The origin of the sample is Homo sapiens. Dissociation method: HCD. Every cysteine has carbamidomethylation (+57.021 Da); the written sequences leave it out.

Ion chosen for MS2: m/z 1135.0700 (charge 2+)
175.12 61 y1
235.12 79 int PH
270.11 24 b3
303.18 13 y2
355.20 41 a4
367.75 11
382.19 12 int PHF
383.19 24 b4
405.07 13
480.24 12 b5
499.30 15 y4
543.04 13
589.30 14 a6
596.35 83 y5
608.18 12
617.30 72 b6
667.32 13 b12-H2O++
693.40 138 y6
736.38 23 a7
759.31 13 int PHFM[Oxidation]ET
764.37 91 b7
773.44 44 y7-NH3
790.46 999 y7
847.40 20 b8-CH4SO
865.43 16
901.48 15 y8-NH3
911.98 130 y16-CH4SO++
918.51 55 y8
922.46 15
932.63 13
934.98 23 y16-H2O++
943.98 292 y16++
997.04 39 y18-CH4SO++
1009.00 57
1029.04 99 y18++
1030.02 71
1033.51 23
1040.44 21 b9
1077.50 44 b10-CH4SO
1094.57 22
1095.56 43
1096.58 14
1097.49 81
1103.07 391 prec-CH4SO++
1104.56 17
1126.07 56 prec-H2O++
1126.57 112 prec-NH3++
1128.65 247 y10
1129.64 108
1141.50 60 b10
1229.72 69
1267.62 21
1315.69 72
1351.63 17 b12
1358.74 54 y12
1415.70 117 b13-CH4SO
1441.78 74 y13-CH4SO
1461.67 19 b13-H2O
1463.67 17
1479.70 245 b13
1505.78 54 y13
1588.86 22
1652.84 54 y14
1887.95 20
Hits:
* PDGLPHFM[Oxidation]ETPLQPPPPVQR 99%
PTMs: oxidation on M8; Chemical formula: C103H157N27O29S; Monoisotopic mass: 2268.1361 Da; Precursor mass error: -4.7 ppm; Matched intensity: 84%; Bond coverage: 16 of 19; Protein match: Golgi reassembly-stacking protein 1 (GORASP1, Q9BQQ3); Position in protein: 282-301; Taxon: Homo sapiens; Residues the ladder does not order: P1-D2, P11-L12, P17-V18